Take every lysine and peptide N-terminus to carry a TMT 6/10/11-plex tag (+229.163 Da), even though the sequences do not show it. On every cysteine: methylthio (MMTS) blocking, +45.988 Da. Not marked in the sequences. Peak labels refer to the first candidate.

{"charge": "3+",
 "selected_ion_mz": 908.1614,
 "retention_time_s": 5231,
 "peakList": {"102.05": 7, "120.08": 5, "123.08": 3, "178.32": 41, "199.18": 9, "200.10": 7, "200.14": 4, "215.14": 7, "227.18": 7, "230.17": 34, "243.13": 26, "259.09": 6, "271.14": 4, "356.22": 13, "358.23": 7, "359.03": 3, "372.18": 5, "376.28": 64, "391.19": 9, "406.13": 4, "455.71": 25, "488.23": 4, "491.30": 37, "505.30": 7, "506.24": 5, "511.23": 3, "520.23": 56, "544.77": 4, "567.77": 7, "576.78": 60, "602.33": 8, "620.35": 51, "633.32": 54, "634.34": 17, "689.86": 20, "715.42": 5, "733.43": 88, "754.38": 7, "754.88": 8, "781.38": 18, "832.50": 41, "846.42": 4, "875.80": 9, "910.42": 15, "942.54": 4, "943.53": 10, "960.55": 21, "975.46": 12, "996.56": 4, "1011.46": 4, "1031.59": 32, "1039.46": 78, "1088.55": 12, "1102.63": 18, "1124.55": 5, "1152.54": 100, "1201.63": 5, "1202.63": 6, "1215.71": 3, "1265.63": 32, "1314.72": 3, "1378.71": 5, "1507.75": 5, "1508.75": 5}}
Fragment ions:
376.28: y1
491.30: y2
620.35: y3
733.43: y4
832.50: y5
960.55: y6
1031.59: y7
1102.63: y8
1215.71: y9
358.23: b1
505.30: b2
634.34: b3
781.38: b4
910.42: b5
1039.46: b6
1152.54: b7
1265.63: b8
1378.71: b9
1507.75: b10
602.33: y3-18
715.42: y4-18
942.54: y6-18
943.53: y6-17
846.42: b5-64
975.46: b6-64
1088.55: b7-64
1201.63: b8-64
1314.72: b9-64
1011.46: a6
1124.55: a7
199.18: internal LI-28
200.10: internal AQ
215.14: internal EL-28
227.18: internal LI
243.13: internal EL
259.09: internal EE
271.14: internal AAQ
356.22: internal ELI
372.18: internal EEL
406.13: internal EM[Oxidation]E
102.05: imm(E)
120.08: imm(F)
230.17: whole tag
1202.63: b8-64 isotope
1508.75: b10 isotope
Match: QFEM[Oxidation]EELILELAAQVLEDK (prob. 0.99)
Mods: oxidation on M4
Error: +2.6 ppm
Share of listed intensity explained: 72%
Bond coverage: 18 of 18
Protein: Calsequestrin-1 (Casq1, O09165)
Residues: 84-102
Taxon: Mus musculus
Order not shown by the fragments: none

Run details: Material from Mus musculus was analysed. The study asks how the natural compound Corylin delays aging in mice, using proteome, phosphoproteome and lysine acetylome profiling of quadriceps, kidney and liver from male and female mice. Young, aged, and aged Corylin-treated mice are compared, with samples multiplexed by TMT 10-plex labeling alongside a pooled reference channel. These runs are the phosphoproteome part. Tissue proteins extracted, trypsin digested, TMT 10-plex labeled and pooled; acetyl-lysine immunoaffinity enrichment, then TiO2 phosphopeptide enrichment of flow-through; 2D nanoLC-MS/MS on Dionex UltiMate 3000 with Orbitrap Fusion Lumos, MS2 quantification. The sample: strain: C57BL/6J; material: quadriceps muscle; extract: TiO2 phosphopeptide enrichment (acetyl-lysine flow-through); sex: male; mixed groups: young, aged, aged + Corylin, pooled reference. The sample was digested using trypsin. Acquisition instrument: Orbitrap Fusion Lumos.